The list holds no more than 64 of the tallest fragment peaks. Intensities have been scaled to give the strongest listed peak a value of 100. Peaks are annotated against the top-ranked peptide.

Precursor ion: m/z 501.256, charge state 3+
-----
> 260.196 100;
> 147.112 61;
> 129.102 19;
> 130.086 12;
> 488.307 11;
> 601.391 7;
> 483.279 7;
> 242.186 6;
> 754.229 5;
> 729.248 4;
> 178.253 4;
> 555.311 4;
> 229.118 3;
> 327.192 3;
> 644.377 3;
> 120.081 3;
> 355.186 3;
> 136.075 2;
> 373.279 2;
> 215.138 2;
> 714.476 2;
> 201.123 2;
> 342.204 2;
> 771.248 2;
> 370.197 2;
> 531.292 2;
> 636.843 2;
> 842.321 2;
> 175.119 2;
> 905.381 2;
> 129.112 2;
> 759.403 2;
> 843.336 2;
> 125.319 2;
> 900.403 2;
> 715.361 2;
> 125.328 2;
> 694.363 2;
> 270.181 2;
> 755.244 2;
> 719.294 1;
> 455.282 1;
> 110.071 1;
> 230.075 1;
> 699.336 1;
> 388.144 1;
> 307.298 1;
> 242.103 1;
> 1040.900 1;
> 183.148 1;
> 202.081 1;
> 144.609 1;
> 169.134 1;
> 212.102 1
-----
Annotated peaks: 110.071 is immonium H, 129.102 is y1-H2O+, 130.086 is y1-NH3+, 136.075 is immonium Y, 147.112 is y1+, 201.123 is LD-CO internal, 202.081 is a2+, 229.118 is LD internal, 230.075 is b2+, 242.186 is y2-H2O+, 260.196 is y2+, 342.204 is LLD internal, 373.279 is y3+, 455.282 is LLDI internal, 488.307 is y4+, 555.311 is y9++, 601.391 is y5+, 636.843 is y10++, 694.363 is y11++, 714.476 is y6+, 771.248 is b6-NH3+
Assignment: NDYHEELLDILK
Estimated probability: 0.99
Mods: none | Formula: C67H104N16O23 | Monoisotopic mass: 1500.7460 Da | Share of listed intensity explained: 77% | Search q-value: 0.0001 | Neutral mass: 1500.746 Da | Order taken from the database: H4-E6

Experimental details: Sample details: organism: Saccharomyces cerevisiae. Protease for the digest: trypsin. Fragmented using HCD.